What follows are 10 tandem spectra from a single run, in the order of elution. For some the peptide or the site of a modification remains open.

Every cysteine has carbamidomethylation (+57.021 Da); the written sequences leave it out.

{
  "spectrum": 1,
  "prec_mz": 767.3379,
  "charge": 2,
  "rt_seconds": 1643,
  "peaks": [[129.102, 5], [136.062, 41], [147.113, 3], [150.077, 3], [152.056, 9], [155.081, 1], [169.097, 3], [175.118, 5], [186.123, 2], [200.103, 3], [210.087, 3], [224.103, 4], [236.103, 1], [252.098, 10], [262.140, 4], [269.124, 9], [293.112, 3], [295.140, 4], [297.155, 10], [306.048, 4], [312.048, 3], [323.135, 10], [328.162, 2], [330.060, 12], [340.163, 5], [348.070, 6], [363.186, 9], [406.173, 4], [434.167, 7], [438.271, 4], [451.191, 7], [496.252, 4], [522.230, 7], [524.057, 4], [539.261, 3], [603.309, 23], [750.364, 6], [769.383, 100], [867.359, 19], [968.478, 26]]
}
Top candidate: NGPAQAQPS(+79.97)PTTER
Certainty: very strong, 98%
Modified residues: phosphorylation on S9 | Theoretical neutral mass: 1532.6621 Da | Taxon: Homo sapiens
Peaks accounted for: 769.383 y7-H3PO4, 968.478 y9-H3PO4, 603.309 y5, 867.359 y7, 297.155 int(PAQ), 323.135 b4-NH3, 252.098 b3-NH3, 269.124 b3, 522.230 b6-NH3, 451.191 b5-NH3, 340.163 b4, 175.118 y1, 496.252 int(PAQAQ), 539.261 b6, 200.103 int(AQ), 169.097 int(PA), 328.162 int(QAQ), 155.081 int(GP)

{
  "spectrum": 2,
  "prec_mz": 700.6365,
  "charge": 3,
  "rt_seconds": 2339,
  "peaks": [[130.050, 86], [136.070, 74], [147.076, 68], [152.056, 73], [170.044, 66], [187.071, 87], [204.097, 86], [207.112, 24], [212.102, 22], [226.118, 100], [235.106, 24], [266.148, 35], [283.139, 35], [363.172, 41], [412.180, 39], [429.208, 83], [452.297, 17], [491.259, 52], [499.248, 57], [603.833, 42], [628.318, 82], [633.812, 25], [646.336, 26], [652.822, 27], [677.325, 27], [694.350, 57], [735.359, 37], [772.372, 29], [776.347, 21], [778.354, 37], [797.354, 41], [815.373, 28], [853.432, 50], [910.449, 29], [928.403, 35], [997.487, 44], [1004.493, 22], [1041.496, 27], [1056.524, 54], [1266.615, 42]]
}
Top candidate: YAQTS(+79.97)PQGMPQHPPAPQGQ
Certainty: strong, 95%
Modified residues: phosphorylation on S5 | Theoretical neutral mass: 2098.8932 Da | Taxon: Homo sapiens
Peaks accounted for: 226.118 int(PQ), 187.071 y2-NH3, 204.097 y2, 130.050 y1-NH3, 429.208 y4, 628.318 int(PQHPPA), 147.076 y1, 694.350 y7, 1056.524 y10, 491.259 int(PPAPQ), 412.180 y4-NH3, 283.139 int(PQG), 266.148 int(PPA), 815.373 b8-H3PO4, 677.325 y7-NH3, 235.106 b2, 207.112 a2

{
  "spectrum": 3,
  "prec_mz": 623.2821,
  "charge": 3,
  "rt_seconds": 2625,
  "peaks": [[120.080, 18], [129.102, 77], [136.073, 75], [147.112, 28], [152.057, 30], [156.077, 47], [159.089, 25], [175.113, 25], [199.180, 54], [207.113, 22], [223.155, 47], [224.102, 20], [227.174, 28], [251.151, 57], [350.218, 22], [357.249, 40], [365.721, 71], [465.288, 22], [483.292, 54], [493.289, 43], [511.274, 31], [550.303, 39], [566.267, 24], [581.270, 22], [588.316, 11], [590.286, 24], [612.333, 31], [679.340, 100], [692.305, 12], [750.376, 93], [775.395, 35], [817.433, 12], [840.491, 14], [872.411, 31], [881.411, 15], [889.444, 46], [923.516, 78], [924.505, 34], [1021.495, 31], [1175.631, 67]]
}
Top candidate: HIVEAEAMNYEGS(+79.97)PIK
Certainty: very strong, 99%
Modified residues: phosphorylation on S13 | Theoretical neutral mass: 1866.8223 Da | Taxon: Homo sapiens
Peaks accounted for: 679.340 b6, 750.376 b7, 129.102 y1-H2O, 251.151 b2, 483.292 y5-H3PO4, 223.155 a2, 889.444 y8-H3PO4, 357.249 y3, 550.303 b5, 775.395 y7-H3PO4, 612.333 y6-H3PO4, 147.112 y1, 581.270 y5, 350.218 b3, 881.411 b8, 692.305 y6-H2O

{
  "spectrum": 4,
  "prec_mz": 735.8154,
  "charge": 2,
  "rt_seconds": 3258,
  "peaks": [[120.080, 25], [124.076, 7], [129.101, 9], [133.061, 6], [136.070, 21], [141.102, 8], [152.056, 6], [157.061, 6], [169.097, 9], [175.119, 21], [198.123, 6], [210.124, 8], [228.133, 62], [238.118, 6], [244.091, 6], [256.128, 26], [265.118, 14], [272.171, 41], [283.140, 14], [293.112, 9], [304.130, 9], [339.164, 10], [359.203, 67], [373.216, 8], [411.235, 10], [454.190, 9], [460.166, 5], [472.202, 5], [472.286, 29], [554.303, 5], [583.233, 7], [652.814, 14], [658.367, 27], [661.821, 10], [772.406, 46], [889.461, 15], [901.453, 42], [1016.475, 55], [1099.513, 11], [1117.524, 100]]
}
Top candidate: SS(+79.97)VTDENWLSPR
Certainty: moderate, 70%
Not ruled out: S(+79.97)SVTDENWLSPR (very weak, 30%)
Too few site-determining ions to place the modification firmly.
Taxon: Homo sapiens
Peaks accounted for for the leading candidate: 1117.524 y9, 359.203 y3, 1016.475 y8, 772.406 y6, 901.453 y7, 272.171 y2, 472.286 y4, 658.367 y5, 256.128 b3-H3PO4, 175.119 y1, 1099.513 y9-H2O, 157.061 b2-H3PO4, 244.091 int(EN), 472.202 b5-H3PO4, 460.166 int(TDEN)

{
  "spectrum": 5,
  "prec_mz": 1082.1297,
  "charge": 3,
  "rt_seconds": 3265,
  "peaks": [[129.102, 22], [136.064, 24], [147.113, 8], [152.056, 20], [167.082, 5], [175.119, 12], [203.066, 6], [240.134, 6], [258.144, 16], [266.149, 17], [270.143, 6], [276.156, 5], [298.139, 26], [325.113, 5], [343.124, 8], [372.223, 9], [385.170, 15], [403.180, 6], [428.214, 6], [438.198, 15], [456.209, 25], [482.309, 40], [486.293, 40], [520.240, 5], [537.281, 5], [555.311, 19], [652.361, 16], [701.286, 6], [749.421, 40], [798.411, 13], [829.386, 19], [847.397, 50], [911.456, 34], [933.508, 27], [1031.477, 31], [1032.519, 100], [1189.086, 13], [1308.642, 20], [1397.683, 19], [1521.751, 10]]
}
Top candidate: DSISAVSSEKVS(+79.97)PS(+79.97)KSPSLS(+79.97)PSPPS(+79.97)PLEK
Certainty: very weak, 30%
Not ruled out: DSISAVSS(+79.97)EKVS(+79.97)PSKSPSLS(+79.97)PSPPS(+79.97)PLEK (very weak, 30%); DSISAVSS(+79.97)EKVSPS(+79.97)KSPSLS(+79.97)PSPPS(+79.97)PLEK (very weak, 10%)
Too few site-determining ions to place the modification firmly.
Peaks accounted for for the leading candidate: 847.397 y7, 749.421 y7-H3PO4, 486.293 y4, 1031.477 y9, 933.508 y9-H3PO4, 298.139 b3-H2O, 456.209 b5-H2O, 129.102 y1-H2O, 1397.683 y13-H3PO4, 829.386 y7-H2O, 555.311 y5-H3PO4, 258.144 y2-H2O, 652.361 y6-H3PO4, 385.170 b4-H2O, 147.113 y1, 701.286 int(PPS(+79.97)PLE), 403.180 b4, 203.066 b2, 276.156 y2

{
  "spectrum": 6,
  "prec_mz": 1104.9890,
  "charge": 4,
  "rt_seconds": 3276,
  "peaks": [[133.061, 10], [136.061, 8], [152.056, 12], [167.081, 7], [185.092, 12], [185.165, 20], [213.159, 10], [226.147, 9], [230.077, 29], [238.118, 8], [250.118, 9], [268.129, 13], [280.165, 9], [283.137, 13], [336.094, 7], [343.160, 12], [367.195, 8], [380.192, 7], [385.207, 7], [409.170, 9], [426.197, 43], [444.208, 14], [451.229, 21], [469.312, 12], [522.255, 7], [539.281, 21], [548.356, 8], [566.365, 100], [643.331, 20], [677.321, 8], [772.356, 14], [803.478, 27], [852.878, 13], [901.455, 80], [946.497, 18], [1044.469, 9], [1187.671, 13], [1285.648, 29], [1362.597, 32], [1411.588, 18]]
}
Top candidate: VLPS(+79.97)ISLS(+79.97)PGPQPPKS(+79.97)PGPHSEEEDEAEPSTVPGT(+79.97)PPPKK
Certainty: very weak, 20%
Not ruled out: VLPSIS(+79.97)LS(+79.97)PGPQPPKS(+79.97)PGPHSEEEDEAEPSTVPGT(+79.97)PPPKK (very weak, 15%); VLPSISLS(+79.97)PGPQPPKS(+79.97)PGPHS(+79.97)EEEDEAEPSTVPGT(+79.97)PPPKK (very weak, 5%)
Too few site-determining ions to place the modification firmly.
Peaks accounted for for the leading candidate: 566.365 y5, 901.455 y8, 1285.648 y12, 803.478 y8-H3PO4, 539.281 int(PSTVPG), 451.229 y8^2+, 185.165 a2, 643.331 y12^2+, 283.137 int(GPQ), 1187.671 y12-H3PO4, 469.312 y4, 185.092 int(PS), 213.159 b2, 677.321 b6, 380.192 int(PGPQ), 385.207 int(PSTV), 167.081 int(PS-H2O), 336.094 int(PGT(+79.97))

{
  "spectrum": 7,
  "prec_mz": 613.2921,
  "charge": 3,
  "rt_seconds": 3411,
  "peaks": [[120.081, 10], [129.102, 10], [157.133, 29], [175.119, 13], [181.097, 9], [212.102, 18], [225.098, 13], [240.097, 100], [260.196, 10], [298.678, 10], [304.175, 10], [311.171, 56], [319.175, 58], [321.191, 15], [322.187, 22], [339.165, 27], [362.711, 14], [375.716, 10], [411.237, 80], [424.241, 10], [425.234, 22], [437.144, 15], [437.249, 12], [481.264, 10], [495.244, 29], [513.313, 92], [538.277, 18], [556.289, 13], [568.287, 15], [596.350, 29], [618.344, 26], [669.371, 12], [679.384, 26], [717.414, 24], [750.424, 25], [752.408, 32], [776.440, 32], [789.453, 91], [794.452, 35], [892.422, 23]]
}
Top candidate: not identified

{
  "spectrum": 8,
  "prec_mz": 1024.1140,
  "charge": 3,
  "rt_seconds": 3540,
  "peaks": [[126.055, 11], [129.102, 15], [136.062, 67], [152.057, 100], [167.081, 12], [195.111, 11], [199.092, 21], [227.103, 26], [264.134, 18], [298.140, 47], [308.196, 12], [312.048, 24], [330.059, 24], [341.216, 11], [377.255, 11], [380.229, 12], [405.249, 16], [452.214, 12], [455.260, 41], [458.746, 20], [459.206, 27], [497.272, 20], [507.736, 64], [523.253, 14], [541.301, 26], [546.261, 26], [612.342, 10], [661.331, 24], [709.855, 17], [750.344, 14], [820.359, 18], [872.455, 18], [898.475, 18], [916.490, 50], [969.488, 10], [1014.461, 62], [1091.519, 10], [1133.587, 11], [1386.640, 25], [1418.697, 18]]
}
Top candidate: ATAPEAPS(+79.97)PPSADVNS(+79.97)PPPLPPPTS(+79.97)PGGPK
Certainty: very weak, 25%
Not ruled out: AT(+79.97)APEAPS(+79.97)PPSADVNSPPPLPPPTS(+79.97)PGGPK (very weak, 10%); ATAPEAPS(+79.97)PPS(+79.97)ADVNSPPPLPPPTS(+79.97)PGGPK (very weak, 5%); AT(+79.97)APEAPSPPSADVNS(+79.97)PPPLPPPTS(+79.97)PGGPK (very weak, 5%)
Too few site-determining ions to place the modification firmly.
Peaks accounted for for the leading candidate: 507.736 y10^2+, 1014.461 y10, 916.490 y10-H3PO4, 298.140 int(APE), 455.260 y5, 459.206 y9^2+, 661.331 y13^2+, 458.746 y10-H3PO4^2+, 820.359 y8, 1418.697 y14, 709.855 y14^2+, 405.249 int(PPPL), 129.102 y1-H2O, 523.253 b6-H2O, 308.196 int(PPL), 452.214 b5-H2O, 612.342 y13-H3PO4^2+

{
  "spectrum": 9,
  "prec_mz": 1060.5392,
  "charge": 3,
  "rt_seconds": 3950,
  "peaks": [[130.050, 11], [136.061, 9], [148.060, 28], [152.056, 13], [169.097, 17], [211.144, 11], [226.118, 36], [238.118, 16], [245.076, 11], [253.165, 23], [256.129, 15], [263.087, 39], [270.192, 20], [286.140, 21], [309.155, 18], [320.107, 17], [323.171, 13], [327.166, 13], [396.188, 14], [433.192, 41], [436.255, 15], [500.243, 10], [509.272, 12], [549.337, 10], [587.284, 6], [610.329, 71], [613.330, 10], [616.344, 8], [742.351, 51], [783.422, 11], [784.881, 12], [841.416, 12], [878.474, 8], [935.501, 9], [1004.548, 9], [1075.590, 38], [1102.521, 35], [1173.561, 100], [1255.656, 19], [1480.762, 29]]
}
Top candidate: IRPSSS(+79.97)PPTVAPASASLPQPILSNQGILGDE
Certainty: weak, 60%
Not ruled out: IRPSS(+79.97)SPPTVAPASASLPQPILSNQGILGDE (very weak, 15%); IRPS(+79.97)SSPPTVAPASASLPQPILSNQGILGDE (very weak, 10%)
Too few site-determining ions to place the modification firmly.
Taxon: Homo sapiens
Peaks accounted for for the leading candidate: 1173.561 b11, 610.329 b6-H3PO4, 433.192 y4, 263.087 y2, 1075.590 b11-H3PO4, 226.118 int(PQ), 1102.521 b10, 1480.762 y14, 148.060 y1, 253.165 b2-NH3, 286.140 int(LGD), 270.192 b2, 1255.656 y12, 320.107 y3, 169.097 int(AP), 238.118 int(PAS-H2O), 436.255 int(LPQP), 256.129 int(PAS), 327.166 int(APAS), 323.171 int(PQP), 784.881 b16-H2O^2+, 841.416 b17-H2O^2+, 130.050 y1-H2O, 211.144 int(LP), 245.076 y2-H2O, 549.337 int(PQPIL), 1004.548 b10-H3PO4, 587.284 b11^2+

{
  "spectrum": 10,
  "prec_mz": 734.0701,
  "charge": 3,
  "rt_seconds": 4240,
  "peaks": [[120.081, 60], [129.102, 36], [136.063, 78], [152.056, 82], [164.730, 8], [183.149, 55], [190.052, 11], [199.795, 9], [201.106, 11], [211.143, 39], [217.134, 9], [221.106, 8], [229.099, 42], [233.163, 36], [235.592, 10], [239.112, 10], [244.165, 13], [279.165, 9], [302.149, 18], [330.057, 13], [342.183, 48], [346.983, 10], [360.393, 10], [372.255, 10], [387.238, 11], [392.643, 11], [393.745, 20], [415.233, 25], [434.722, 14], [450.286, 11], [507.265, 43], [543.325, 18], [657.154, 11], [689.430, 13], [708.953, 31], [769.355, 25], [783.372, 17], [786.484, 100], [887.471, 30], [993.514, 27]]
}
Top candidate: FLGGQNS(+79.97)PPLPILPFGLKPK
Certainty: strong, 90%
Modified residues: phosphorylation on S7 | Theoretical neutral mass: 2199.1857 Da | Taxon: Homo sapiens
Peaks accounted for: 786.484 y7, 120.081 imm. F, 233.163 a2, 129.102 y1-H2O, 708.953 y13^2+, 993.514 b10-H3PO4, 415.233 int(LPFG), 393.745 y7^2+, 543.325 int(PFGLK), 302.149 int(PFG), 783.372 b8-H3PO4, 689.430 y6, 244.165 y2, 450.286 y8^2+, 372.255 y3

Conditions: The sample originates from Homo sapiens. Conditions of this sample: material: cancer cell line. The proteins underwent trypsin digestion. Note that the instrument was Q Exactive Plus.